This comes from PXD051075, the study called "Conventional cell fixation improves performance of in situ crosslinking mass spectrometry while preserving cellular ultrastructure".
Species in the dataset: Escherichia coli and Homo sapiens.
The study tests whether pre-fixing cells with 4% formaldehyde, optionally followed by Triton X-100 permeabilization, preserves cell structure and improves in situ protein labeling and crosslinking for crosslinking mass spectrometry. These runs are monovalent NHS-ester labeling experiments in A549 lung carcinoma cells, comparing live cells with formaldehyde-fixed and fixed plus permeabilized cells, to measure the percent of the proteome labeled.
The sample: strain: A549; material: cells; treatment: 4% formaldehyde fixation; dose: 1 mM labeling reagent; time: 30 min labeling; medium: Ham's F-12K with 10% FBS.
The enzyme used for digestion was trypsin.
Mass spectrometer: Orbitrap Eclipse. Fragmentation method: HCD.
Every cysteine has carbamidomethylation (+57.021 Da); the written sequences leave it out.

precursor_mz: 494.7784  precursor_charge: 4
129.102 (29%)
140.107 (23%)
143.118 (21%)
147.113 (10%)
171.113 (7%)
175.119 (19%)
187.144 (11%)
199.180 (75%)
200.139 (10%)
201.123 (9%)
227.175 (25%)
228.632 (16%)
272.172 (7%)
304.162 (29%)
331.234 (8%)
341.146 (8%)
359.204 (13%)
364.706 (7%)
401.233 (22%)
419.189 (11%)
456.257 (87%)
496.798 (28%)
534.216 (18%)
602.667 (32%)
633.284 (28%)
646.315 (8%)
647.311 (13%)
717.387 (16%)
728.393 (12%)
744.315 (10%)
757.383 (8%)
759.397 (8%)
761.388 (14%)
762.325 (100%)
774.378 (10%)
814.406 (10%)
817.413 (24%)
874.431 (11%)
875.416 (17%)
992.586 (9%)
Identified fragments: 147.113 (y1+), 331.234 (y2+), 992.586 (y9+), 496.798 (y9++), 602.667 (y16+++), 171.113 (b2+), 129.102 (y1-H2O+), 143.118 (a2+)
Best candidate: AVAREESGK[+56.0262]PGAHVTVK[+56.0262]K (35%)
Neutral mass: 1975.084 Da